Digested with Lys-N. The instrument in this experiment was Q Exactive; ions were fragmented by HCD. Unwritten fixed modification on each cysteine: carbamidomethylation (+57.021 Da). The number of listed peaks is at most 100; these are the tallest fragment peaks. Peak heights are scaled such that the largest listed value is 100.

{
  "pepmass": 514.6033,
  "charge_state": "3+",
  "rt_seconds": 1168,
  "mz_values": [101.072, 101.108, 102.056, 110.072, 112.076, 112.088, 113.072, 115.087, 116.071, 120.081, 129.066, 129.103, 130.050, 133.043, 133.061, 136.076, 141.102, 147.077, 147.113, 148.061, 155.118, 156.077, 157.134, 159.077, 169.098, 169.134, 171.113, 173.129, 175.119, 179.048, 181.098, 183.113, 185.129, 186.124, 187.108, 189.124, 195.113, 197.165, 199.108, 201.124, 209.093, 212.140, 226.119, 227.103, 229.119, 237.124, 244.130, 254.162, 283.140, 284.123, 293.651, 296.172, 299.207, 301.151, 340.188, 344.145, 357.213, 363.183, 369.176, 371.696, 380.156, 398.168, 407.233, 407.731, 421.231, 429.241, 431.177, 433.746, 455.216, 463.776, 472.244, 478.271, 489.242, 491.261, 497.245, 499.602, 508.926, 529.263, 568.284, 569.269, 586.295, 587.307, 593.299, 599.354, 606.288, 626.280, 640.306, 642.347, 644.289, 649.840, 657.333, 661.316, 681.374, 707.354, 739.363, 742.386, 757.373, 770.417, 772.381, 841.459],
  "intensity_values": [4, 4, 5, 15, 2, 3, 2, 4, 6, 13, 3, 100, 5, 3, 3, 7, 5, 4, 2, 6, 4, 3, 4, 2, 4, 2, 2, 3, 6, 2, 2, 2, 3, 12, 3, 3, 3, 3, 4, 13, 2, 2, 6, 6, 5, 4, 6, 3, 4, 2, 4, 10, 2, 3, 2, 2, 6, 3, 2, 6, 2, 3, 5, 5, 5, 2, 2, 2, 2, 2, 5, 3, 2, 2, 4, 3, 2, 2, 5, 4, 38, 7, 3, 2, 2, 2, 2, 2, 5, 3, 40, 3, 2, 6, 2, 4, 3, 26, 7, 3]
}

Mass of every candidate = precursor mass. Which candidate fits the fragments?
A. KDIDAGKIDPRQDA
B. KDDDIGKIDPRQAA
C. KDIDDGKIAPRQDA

C

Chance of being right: 0.99
Fragment assignments:
101.07 → imm Q
101.11 → a1
112.09 → imm R-NH3
226.12 → b2-H2O
227.10 → b2-NH3
244.13 → b2
293.65 → y5²⁺
299.21 → internal GKI
301.15 → internal DGK
340.19 → b3-NH3
344.15 → internal DID
357.21 → b3
455.22 → b4-NH3
472.24 → b4
478.27 → y9²⁺
489.24 → y4
497.25 → internal PRQD
508.93 → prec-NH3³⁺
568.28 → y5-H2O
569.27 → y5-NH3
586.30 → y5
593.30 → y11²⁺
626.28 → b6-H2O
640.31 → y6-NH3
644.29 → b6
649.84 → y12²⁺
657.33 → y6
707.35 → y13²⁺
770.42 → y7
772.38 → b7